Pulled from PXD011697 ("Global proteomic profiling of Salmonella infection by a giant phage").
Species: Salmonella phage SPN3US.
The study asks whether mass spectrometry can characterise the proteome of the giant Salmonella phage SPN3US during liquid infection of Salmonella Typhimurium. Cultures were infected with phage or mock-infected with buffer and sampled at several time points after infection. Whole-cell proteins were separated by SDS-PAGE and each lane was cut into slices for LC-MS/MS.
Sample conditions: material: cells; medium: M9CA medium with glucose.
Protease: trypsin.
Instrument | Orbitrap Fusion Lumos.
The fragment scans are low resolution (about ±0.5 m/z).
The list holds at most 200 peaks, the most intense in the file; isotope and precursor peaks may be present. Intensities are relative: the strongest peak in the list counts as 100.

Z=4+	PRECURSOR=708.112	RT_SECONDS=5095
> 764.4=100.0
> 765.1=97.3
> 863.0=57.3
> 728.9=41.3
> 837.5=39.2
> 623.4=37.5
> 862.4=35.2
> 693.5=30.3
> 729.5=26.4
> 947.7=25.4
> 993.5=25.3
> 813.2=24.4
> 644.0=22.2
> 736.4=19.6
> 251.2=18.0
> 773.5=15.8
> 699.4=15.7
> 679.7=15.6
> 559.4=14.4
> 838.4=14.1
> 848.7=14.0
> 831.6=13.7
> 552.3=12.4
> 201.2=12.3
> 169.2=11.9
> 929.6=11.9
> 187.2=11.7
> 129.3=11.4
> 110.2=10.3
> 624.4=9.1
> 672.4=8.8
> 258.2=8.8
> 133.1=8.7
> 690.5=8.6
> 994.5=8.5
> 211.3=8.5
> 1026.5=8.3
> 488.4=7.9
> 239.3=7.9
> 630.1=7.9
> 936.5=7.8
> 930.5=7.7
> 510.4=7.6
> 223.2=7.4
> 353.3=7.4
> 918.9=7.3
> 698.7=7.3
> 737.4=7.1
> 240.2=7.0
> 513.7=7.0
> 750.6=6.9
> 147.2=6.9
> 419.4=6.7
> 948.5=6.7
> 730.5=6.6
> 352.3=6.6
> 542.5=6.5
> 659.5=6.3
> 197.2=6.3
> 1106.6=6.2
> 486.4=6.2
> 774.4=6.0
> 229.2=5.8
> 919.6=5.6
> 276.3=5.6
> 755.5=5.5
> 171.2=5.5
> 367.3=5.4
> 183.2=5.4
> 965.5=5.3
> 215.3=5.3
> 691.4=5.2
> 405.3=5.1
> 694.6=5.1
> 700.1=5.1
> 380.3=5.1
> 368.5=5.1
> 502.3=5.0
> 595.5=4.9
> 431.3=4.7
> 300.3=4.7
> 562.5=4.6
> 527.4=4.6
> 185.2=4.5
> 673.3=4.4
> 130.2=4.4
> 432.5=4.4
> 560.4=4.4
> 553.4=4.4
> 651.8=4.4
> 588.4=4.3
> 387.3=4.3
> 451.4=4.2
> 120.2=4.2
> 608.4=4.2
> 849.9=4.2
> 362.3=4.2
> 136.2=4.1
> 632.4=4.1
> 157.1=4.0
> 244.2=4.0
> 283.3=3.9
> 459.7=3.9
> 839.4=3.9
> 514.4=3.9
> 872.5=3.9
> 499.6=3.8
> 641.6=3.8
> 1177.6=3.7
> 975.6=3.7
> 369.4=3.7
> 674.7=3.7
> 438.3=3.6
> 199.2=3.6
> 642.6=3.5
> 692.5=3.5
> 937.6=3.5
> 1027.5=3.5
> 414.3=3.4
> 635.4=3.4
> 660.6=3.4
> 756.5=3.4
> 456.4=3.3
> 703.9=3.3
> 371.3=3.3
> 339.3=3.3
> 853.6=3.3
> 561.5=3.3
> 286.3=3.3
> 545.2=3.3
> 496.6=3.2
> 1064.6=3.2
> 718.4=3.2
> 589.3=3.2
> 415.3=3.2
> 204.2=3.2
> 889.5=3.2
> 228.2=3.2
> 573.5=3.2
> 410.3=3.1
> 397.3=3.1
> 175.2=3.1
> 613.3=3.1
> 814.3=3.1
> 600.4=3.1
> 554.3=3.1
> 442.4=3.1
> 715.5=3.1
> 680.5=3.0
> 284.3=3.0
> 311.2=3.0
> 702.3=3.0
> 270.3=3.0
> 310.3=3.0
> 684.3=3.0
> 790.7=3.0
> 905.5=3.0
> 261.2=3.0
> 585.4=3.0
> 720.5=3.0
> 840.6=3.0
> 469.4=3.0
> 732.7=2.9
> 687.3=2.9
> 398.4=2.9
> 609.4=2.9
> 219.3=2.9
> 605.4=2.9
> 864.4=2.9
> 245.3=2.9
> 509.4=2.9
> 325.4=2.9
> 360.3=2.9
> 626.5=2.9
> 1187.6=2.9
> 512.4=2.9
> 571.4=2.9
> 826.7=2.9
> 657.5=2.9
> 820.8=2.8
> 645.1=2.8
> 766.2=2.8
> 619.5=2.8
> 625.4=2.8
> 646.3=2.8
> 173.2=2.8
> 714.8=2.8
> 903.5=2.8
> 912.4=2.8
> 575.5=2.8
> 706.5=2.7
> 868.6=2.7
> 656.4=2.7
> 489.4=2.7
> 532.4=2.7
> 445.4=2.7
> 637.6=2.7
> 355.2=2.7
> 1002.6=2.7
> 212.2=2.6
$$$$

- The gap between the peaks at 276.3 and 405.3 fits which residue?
  Taking the difference yields 129.0, in agreement with glutamate (E), residue mass 129.0.

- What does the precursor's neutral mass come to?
  2828.419 Da, obtained as 4 × (m/z − 1.00728).

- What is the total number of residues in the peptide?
  Number of residues: 25.

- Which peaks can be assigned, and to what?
  147.2 = y(1); 276.3 = y(2); 405.3 = y(3); 552.3 = y(4); 623.4 = y(5); 736.4 = y(6); 837.5 = y(7); 993.5 = y(9); 251.2 = b(2); 380.3 = b(3); 527.4 = b(4); 889.5 = b(7); 1026.5 = b(8); 644.0 = b(10)^2+; 693.5 = b(11)^2+; 728.9 = b(12)^2+; 764.4 = b(13)^2+; 813.2 = b(14)^2+; 862.4 = b(15)^2+; 947.7 = b(17)^2+; 258.2 = y(2)-H2O; 110.2 = Imm-H; 120.2 = Imm-F; 136.2 = Imm-Y; 553.4 = y(4) 13C; 624.4 = y(5) 13C; 737.4 = y(6) 13C; 838.4 = y(7) 13C; 994.5 = y(9) 13C; 1027.5 = b(8) 13C

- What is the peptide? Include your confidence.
  HLEFFNTHPYVAAPVLGVTLAM(+15.99)EEK - 99%

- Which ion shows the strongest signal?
  m/z 764.4 is identified as b(13)^2+, representing the first 13 residues (HLEFFNTHPYVAA), charge 2+.

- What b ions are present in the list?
  b2, b3, b4, b7, b8, b10, b11, b12, b13, b14, b15 and b17.